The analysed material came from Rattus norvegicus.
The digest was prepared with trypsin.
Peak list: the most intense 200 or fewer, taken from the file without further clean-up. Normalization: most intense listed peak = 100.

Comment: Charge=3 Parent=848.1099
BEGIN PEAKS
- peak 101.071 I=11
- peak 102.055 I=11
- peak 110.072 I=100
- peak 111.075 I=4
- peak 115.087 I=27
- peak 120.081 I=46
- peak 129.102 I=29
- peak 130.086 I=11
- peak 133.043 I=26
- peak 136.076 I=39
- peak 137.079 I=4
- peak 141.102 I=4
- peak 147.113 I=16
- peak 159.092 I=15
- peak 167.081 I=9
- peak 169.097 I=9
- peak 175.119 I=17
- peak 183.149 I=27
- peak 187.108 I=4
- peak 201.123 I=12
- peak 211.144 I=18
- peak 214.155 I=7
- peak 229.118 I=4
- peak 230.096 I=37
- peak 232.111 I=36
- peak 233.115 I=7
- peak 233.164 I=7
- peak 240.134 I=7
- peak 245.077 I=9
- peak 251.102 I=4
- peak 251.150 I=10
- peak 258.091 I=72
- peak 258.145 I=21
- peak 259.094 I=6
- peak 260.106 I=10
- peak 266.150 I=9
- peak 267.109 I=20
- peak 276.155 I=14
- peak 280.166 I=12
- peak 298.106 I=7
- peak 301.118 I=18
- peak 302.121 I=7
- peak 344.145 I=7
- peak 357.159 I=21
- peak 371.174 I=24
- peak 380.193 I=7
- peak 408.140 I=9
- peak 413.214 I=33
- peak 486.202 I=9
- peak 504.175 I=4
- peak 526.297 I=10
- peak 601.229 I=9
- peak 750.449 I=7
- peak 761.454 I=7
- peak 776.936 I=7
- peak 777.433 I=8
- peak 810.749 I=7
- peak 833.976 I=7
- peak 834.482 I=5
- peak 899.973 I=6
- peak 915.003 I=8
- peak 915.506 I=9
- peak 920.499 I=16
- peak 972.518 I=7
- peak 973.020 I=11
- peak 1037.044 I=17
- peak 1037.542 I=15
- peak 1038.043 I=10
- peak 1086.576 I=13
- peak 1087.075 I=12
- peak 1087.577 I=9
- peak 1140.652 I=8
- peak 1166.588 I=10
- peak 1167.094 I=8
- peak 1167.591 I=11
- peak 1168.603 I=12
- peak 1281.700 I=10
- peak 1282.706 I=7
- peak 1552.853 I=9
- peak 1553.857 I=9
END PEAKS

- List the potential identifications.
  LPC[Carbamidomethyl]VEDYLSAILNRLC[Carbamidomethyl]VLHEK
How sure: 99%

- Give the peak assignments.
  102.055: Imm-E
110.072: Imm-H
111.075: Imm-H isotope
129.102: y1-H2O
130.086: y1-NH3
133.043: Imm-C(cam)
136.076: Imm-Y
137.079: Imm-Y isotope
147.113: y1
183.149: a2
211.144: b2
258.145: y2-H2O
276.155: y2
344.145: int(VED)
357.159: int(PC[Carbamidomethyl]V)
371.174: b3
380.193: int(LHE)
408.140: int(EDY)
413.214: y3
486.202: int(PC[Carbamidomethyl]VE)
504.175: int(C[Carbamidomethyl]VED)
526.297: y4
601.229: int(PC[Carbamidomethyl]VED)
776.936: y13^2+
777.433: y13^2+ isotope
915.003: y15^2+
915.506: y15^2+ isotope
972.518: y16^2+
973.020: y16^2+ isotope
1037.044: y17^2+
1037.542: y17^2+ isotope
1038.043: y17^2+ 2nd isotope
1086.576: y18^2+
1087.075: y18^2+ isotope
1087.577: y18^2+ 2nd isotope
1166.588: y19^2+
1167.094: y19^2+ isotope
1167.591: y19^2+ 2nd isotope
1281.700: y10
1282.706: y10 isotope
1552.853: y13
1553.857: y13 isotope

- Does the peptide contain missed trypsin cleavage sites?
  Missed sites: 1, after R14.

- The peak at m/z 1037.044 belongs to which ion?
  mz=1037.044; ion=y17^2+; description=the last 17 residues (EDYLSAILNRLCVLHEK), charge 2+

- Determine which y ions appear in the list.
  y1, y2, y3, y4, y10, y13, y15, y16, y17, y18 and y19.

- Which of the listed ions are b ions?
  b2 and b3.